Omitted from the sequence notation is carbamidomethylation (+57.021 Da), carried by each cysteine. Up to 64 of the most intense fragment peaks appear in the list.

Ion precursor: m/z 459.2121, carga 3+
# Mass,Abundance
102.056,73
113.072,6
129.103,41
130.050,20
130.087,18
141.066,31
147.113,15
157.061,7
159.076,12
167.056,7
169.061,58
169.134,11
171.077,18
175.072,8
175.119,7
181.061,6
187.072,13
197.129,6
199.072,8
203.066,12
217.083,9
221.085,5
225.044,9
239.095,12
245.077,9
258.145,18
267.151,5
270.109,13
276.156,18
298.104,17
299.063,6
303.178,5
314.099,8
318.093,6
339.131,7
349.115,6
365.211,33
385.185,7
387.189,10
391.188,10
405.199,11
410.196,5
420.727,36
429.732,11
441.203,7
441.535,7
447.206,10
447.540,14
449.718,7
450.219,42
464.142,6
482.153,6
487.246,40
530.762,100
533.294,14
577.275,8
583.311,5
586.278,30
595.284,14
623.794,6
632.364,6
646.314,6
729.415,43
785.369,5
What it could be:
* EGESDEPVKEEK [99%]
Modified residues: none
Chemical formula: C56H90N14O26
Monoisotopic mass: 1374.6151 Da
Matched intensity: 69%
Bond coverage: 11 of 11
Protein match: Bm10410 (Bm10410, A0A0K0IN56)
Position in protein: 218-229
Species: Brugia malayi
Residues the ladder does not order: none
Labelled peaks:
ion	m/z
a1	102.056
y1-H2O	129.103
y1-NH3	130.087
y1	147.113
a2	159.076
b2-H2O	169.061
internal PV-CO	169.134
internal SD-CO	175.072
b2	187.072
internal PV	197.129
internal ES-H2O	199.072
internal SD	203.066
internal ES	217.083
internal DE	245.077
y2-H2O	258.145
y4++	267.151
y2	276.156
b3-H2O	298.104
y6++	365.211
y3-H2O	387.189
y3	405.199
y7-H2O++	420.727
y7++	429.732
y8++	487.246
y9++	530.762
y4	533.294
internal PVKEE	583.311
y10-H2O++	586.278
y10++	595.284
y11++	623.794
y5	632.364
y6	729.415

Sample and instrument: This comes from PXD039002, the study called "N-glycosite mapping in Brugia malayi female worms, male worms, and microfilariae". The sample derives from Brugia malayi. The sample: material: whole worms; time: adult male; treatment: PNGase F deglycosylation in 18O water; extract: total tryptic peptides (no enrichment). The digesting enzyme was trypsin. Which instrument? Q Exactive.